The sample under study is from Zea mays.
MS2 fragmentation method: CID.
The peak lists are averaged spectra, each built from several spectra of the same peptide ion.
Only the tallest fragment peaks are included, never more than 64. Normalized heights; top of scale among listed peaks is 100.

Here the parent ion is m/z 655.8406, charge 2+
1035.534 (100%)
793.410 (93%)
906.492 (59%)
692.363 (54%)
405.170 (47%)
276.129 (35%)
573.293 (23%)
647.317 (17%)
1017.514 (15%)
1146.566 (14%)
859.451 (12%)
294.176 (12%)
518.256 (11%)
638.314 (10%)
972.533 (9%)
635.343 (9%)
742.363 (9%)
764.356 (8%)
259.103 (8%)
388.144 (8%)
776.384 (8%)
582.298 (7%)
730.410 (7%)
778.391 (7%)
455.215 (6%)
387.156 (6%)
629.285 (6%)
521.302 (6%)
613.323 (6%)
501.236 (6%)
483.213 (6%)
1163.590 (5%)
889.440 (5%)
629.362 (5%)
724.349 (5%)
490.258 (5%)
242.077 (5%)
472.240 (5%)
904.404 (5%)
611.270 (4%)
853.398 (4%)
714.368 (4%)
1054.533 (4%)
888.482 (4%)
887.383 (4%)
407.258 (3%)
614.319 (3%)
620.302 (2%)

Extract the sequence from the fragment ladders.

For the precursor at m/z 655.8406 in charge state 2+, the neutral mass is 1309.667 Da.

y series read C-terminus first; origin at water plus a proton (19.018):
y2 294.176: +275.158 = tentatively F + K, order unknown
y3 407.258: +113.082 = L/I
y4 521.302: +114.044 = N
y5 635.343: +114.041 = N
y6 692.363: +57.020 = G
y7 793.410: +101.047 = T
y8 906.492: +113.082 = L/I
y9 1035.534: +129.042 = E
y10 1163.590: +128.056 = Q
From: last y ion; to: whole peptide (MH+); difference: 147.08 = F

b ions, from the N-terminus, starting at a proton (1.007):
b2 276.129: +275.122 = tentatively F + Q, or K + M(+15.99), order unknown
b3 405.170: +129.041 = E
b4 518.256: +113.086 = L/I
b? 904.404: +386.148 = a gap of unknown composition
Subtracting water and the last b ion from MH+: 388.26 = a gap of unknown composition

These steps get as far as FQELTGNNL(275.158 Da), leaving the gaps open. L stands for leucine or isoleucine, which have the same mass.

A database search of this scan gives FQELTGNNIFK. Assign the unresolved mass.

275.158 Da is FK, whose residues add up to 275.163.
Total: 1309.667 Da calculated, 1309.667 Da from the precursor.

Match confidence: 0.99
Identified fragments:
  259.10 b2-NH3
  276.13 b2
  294.18 y2
  387.16 b3-H2O
  388.14 b3-NH3
  405.17 b3
  407.26 y3
  472.24 int(QELT)
  490.26 a4
  518.26 b4
  521.30 y4
  573.29 y10-H2O 2+
  582.30 y10 2+
  635.34 y5
  647.32 precursor-NH3 2+
  692.36 y6
  776.38 y7-NH3
  793.41 y7
  887.38 b8-NH3
  888.48 y8-H2O
  904.40 b8
  906.49 y8
  1035.53 y9
  1163.59 y10